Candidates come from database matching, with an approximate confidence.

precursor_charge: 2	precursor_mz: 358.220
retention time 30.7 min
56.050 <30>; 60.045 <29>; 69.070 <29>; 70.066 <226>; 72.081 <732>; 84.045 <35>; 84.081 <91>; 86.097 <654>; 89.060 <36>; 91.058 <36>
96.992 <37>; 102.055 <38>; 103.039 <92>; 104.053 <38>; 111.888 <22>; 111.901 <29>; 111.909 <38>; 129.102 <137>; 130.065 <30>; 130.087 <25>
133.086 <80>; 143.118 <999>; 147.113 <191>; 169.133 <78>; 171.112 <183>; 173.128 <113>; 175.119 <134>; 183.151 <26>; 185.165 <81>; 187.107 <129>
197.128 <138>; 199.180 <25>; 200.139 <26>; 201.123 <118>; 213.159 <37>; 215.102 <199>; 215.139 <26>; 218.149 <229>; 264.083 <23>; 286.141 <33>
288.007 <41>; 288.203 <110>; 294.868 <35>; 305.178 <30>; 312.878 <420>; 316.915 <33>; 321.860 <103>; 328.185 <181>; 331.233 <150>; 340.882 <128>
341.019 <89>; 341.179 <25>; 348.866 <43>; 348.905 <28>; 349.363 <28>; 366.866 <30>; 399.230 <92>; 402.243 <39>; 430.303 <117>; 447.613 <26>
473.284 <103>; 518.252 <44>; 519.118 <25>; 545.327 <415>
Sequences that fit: {"AVDVLAK": "strong, 95%"}
Modified residues: none
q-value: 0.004
Source protein: Monofunctional C1-tetrahydrofolate synthase, mitochondrial (Mthfd1l, Q3V3R1)
Organism: Mus musculus
Observed mass: 714.425 Da
Order not fixed by the main ion series: A1-V2
Fragment matches: 147.113 y1, 218.149 y2, 331.233 y3, 430.303 y4, 545.327 y5, 171.112 b2, 286.141 b3, 129.102 y1-H2O, 130.087 y1-NH3, 200.139 y2-H2O, 201.123 y2-NH3, 143.118 a2, 185.165 int VL-CO, 187.107 int VD-CO, 213.159 int VL, 215.102 int VD, 328.185 int DVL, 72.081 imm. V, 84.081 imm. K-NH3, 86.097 imm. L/I

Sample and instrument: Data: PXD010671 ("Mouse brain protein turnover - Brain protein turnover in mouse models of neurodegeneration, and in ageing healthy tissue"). Origin (species): Mus musculus. Conditions of this sample: medium: heavy lysine (13C6-lysine) diet. Proteins were subjected to digestion with trypsin. Run on Q Exactive, fragmented with HCD.